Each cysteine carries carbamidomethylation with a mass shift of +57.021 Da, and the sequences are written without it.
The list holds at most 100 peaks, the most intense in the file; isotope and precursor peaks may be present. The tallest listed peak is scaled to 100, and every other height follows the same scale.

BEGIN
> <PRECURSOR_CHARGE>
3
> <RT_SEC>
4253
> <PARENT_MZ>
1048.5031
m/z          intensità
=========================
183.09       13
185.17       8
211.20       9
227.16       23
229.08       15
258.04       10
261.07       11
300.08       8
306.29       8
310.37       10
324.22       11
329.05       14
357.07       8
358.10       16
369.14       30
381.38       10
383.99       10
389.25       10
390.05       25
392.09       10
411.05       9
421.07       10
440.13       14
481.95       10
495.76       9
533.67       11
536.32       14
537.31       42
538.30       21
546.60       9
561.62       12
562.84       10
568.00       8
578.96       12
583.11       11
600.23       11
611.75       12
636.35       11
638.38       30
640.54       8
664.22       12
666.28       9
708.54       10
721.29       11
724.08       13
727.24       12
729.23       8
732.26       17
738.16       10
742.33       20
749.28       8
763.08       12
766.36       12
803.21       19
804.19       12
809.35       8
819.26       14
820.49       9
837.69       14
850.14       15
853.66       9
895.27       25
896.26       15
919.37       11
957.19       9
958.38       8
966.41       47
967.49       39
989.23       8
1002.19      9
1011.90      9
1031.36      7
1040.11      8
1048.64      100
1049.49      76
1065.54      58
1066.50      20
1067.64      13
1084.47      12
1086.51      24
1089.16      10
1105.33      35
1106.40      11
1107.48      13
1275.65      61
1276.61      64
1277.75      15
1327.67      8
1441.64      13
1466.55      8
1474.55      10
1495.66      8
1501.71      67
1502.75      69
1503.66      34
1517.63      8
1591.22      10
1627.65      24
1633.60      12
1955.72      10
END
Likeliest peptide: VSAVNEYGVGEPYEM(+15.99)PEPIVATEQPAPPR as its M+1 isotope, probability 0.45; else VSAVNEYGVGEPYEM(+15.99)PEPIVATEQ(+0.98)PAPPR, probability 0.10; else VSAVNEYGVGEP(+15.99)YEMPEPIVATEQ(+0.98)PAPPR, probability 0.05
Precursor neutral mass: 3142.487 Da (M+1 peak)
Assigned peaks for the first candidate:
- y3, 369.14
- y3++, 185.17
- y4, 440.13
- y5, 537.31
- y8, 895.27
- y9, 966.41
- y10, 1065.54
- y12, 1275.65
- y12++, 638.38
- y14, 1501.71
- y19++, 1084.47
- b3, 258.04
- b4, 357.07
- b6, 600.23
- b9, 919.37
- b11, 1105.33
- b20++, 1089.16
- y24-H2O++, 1327.67
- y5 isotope, 538.30
- y8 isotope, 896.26
- y10 isotope, 1066.50
- b11 isotope, 1106.40
- y14 isotope, 1502.75

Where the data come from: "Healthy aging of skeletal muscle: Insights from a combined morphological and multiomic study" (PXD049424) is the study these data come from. Organism of origin: Homo sapiens. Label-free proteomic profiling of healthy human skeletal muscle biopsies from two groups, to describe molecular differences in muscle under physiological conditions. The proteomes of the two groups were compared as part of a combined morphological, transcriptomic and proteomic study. Cryosections lysed in SDS buffer with sonication, reduced (TCEP), alkylated (IAA), S-Trap trypsin digestion; nano-LC C18 120 min gradient, DIA acquisition on Orbitrap with iRT standards; MaxQuant library-based LFQ. Protease: trypsin. The measurements used Orbitrap Fusion Lumos as the mass spectrometer and HCD for fragmentation. Fragment masses are of low resolution, good to about 0.5 m/z.